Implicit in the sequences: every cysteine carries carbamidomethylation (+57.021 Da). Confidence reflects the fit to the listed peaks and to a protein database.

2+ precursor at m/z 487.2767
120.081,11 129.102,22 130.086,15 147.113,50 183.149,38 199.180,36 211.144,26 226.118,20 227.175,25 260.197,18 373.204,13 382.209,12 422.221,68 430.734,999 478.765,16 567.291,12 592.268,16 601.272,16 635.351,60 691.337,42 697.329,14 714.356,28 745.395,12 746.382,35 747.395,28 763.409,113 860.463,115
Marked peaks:
y1	147.11
y2	260.20
y5	635.35
y6	763.41
y6^2+	382.21
y7	860.46
y7^2+	430.73
b2	211.14
b5	567.29
b6	714.36
y1-H2O	129.10
y1-NH3	130.09
y6-NH3	746.38
y7-NH3^2+	422.22
b6-NH3	697.33
a2	183.15
parent-NH3^2+	478.77
internal PQ	226.12
internal PQNNF	601.27
Imm-F	120.08
Matches: {"LPQNNFLK": 0.99}
Modified residues: none | Chemical formula: C45H72N12O12 | Precursor mass error: -0.4 ppm | Backbone bonds with an ion: 6 of 7 | Precursor neutral mass: 972.539 Da

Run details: Sample conditions: run type: standard. Fragmentation used: HCD. Origin: chemical peptide synthesis.